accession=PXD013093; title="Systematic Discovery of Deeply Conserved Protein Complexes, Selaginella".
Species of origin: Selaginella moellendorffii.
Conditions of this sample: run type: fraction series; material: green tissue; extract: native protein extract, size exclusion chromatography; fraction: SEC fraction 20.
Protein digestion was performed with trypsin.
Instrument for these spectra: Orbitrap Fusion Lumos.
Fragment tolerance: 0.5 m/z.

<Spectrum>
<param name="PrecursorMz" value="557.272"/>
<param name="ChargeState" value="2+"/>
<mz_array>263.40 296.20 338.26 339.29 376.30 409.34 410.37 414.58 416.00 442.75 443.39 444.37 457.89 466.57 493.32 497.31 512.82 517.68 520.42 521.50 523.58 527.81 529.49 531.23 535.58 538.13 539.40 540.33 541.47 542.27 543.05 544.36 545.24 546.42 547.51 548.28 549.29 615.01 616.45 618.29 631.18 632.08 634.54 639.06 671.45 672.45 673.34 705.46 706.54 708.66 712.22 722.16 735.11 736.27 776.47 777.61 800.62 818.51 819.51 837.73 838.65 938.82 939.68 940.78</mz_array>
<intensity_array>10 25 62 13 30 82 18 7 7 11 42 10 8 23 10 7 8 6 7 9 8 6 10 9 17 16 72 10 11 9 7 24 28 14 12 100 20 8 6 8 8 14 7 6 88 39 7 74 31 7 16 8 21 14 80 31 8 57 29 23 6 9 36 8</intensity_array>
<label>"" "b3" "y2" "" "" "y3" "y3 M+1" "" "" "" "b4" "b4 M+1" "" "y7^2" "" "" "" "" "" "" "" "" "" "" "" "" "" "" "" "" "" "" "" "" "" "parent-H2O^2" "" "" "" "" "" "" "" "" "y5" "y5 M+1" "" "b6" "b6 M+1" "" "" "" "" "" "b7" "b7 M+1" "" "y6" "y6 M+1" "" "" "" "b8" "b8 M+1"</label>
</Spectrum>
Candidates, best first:
* [-17.0265]-QAIFDFAYR	95%
Matched intensity: 59%; Bond coverage: 6 of 8; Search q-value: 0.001